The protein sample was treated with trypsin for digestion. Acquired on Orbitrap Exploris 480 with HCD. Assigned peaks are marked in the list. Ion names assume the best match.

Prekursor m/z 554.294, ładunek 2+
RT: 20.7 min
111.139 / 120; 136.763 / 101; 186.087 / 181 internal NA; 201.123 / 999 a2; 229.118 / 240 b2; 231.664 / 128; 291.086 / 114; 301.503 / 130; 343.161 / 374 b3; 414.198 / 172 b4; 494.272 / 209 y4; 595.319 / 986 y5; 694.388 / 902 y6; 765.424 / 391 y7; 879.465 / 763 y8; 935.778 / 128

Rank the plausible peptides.
DINAVTGYVR
Probability: 99%
Competing matches: n/a

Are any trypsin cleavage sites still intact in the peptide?
No.

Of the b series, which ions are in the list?
b2, b3 and b4.